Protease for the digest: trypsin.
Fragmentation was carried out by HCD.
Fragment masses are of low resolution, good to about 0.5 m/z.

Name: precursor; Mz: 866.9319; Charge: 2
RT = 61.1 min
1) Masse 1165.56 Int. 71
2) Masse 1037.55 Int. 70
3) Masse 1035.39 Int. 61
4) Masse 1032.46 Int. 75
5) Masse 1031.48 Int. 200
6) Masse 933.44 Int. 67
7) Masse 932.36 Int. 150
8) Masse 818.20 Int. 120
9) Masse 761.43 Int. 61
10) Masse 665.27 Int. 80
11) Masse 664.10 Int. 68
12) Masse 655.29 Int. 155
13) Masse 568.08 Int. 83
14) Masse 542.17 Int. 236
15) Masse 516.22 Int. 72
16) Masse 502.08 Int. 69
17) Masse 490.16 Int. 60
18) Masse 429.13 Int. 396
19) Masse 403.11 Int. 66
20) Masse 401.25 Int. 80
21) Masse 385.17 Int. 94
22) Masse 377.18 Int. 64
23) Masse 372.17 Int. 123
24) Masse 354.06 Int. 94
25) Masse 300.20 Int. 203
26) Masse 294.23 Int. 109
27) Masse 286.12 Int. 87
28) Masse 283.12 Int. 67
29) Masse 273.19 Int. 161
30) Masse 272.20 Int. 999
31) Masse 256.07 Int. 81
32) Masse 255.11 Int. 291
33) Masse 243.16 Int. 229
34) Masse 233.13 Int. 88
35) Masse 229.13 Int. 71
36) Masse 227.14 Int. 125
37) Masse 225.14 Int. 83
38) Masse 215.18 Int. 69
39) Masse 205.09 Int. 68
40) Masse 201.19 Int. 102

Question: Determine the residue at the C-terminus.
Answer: Histidine [H].

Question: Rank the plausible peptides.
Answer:
1. WITDSVVNYIIGESH: 99%

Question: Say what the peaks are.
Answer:
- 225.14: y2-H2O
- 243.16: y2
- 272.20: a2
- 283.12: b2-NH3
- 300.20: b2
- 354.06: y3-H2O
- 372.17: y3
- 401.25: b3
- 429.13: y4
- 516.22: b4
- 542.17: y5
- 655.29: y6
- 818.20: y7
- 932.36: y8
- 933.44: y8 iso1
- 1031.48: y9
- 1032.46: y9 iso1

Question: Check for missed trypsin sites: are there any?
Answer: Zero.

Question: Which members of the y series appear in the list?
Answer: y2, y3, y4, y5, y6, y7, y8 and y9.

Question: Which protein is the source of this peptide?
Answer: PemK domain protein (zpaH, S5E0Y1), residues 95 to 109.